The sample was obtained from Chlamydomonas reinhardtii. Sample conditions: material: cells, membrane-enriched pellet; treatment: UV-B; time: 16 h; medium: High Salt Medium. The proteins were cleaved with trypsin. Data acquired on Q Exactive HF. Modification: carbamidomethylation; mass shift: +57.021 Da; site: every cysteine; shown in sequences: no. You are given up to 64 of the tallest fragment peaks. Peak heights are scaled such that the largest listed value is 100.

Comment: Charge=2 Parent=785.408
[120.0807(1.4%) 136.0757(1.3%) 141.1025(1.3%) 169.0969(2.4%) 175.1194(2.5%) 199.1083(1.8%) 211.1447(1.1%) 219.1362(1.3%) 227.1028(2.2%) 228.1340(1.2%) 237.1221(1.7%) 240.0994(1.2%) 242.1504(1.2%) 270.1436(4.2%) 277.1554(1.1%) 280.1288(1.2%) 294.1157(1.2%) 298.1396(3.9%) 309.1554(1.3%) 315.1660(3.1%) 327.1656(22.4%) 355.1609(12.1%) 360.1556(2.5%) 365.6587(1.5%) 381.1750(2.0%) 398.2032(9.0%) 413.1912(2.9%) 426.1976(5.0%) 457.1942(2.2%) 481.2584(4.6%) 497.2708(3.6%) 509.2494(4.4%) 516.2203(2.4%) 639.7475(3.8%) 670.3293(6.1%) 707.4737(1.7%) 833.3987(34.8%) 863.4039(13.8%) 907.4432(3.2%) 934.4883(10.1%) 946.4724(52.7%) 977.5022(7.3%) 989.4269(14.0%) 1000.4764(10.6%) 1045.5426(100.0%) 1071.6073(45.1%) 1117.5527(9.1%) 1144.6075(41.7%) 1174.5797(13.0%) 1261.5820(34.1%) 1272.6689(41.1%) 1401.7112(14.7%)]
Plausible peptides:
1. APEQVVLYFNAYR | very strong
Mods: none | Chemical formula: C74H108N18O20 | Calculated monoisotopic mass: 1568.7987 Da | Matched intensity: 60% | Bond coverage: 8 of 12 | Protein's organism: Chlamydomonas reinhardtii | Precursor neutral mass: 1568.801 Da
Peak annotations: {"1045.5426": "y8", "946.4724": "y7", "1144.6075": "y9", "1272.6689": "y10", "833.3987": "y6", "1401.7112": "y11", "355.1609": "int PEQ", "398.2032": "a4", "670.3293": "y5", "426.1976": "b4", "270.1436": "a3", "298.1396": "b3", "175.1194": "y1", "169.0969": "b2", "227.1028": "int PE", "199.1083": "int PE-CO", "120.0807": "immonium F", "136.0757": "immonium Y", "141.1025": "a2", "280.1288": "b3-H2O", "228.1340": "int QV", "277.1554": "int LY"}